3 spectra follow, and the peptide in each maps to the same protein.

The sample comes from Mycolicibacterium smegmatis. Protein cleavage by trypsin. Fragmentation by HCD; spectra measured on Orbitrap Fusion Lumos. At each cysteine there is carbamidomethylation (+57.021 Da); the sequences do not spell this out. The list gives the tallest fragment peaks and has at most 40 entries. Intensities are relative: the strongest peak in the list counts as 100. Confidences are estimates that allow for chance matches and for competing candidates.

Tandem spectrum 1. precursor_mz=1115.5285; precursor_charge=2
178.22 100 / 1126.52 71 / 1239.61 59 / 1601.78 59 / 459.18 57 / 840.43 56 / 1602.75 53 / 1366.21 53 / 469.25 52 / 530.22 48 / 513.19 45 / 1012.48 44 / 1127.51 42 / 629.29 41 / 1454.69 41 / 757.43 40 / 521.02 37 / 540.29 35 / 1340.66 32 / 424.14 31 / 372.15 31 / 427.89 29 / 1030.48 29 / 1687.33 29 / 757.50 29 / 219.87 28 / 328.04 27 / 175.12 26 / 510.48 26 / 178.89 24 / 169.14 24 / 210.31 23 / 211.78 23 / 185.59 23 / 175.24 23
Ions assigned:
y1 175.12
ANAD internal 372.15
b5 459.18
y3 469.25
b6-NH3 513.19
b6 530.22
y4 540.29
b7 629.29
y7 840.43
y9 1012.48
y10 1126.52
y11 1239.61
y12 1340.66
y13 1454.69
y14 1601.78
Peptide matches:
  SANADAVFNTLNGDSNVAFFR - 99%

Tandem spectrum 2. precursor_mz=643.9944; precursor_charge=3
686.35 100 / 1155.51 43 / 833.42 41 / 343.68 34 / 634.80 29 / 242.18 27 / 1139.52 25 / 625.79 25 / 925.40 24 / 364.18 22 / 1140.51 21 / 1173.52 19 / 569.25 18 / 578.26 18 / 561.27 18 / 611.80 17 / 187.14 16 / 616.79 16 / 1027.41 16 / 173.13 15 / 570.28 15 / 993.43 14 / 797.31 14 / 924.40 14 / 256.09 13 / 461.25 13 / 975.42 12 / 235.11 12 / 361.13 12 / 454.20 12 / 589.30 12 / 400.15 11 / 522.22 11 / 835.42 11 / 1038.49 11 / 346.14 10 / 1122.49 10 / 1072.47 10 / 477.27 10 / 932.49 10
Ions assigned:
a2 173.13
y6 2+ 343.68
b3 364.18
y4 461.25
b4 477.27
y5 589.30
y6 686.35
y7 833.42
b8 835.42
y8 932.49
Peptide matches:
  SLYLVGSDYVFPQTANR - 99%

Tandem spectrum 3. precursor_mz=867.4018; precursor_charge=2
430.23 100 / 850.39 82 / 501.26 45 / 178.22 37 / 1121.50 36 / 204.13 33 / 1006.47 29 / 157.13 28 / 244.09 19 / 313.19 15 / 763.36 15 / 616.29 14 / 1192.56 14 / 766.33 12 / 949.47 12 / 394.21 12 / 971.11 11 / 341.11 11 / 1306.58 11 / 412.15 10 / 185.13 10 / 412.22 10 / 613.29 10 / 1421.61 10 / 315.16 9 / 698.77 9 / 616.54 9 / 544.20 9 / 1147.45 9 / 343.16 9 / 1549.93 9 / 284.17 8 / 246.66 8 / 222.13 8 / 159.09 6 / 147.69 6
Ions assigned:
a2 157.13
b2 185.13
y2 204.13
QD internal 244.09
b3 313.19
y3-H2O 315.16
ADGV internal 343.16
y4-H2O 412.22
y4 430.23
y5 501.26
b6 613.29
y6 616.29
y7 763.36
y15-H2O 2+ 766.33
y8 850.39
y9 949.47
y10 1006.47
y11 1121.50
y12 1192.56
y13 1306.58
y14 1421.61
Peptide matches:
  AIQDNADGVSFDAPEGK - 99%

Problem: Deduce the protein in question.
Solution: Extracellular ligand-binding receptor (MSMEI_2907, I7G843).

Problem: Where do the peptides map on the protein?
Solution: SLYLVGSDYVFPQTANR (187-203), SANADAVFNTLNGDSNVAFFR (238-258), AIQDNADGVSFDAPEGK (354-370).

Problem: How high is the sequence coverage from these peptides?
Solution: 55/422 residues (13%).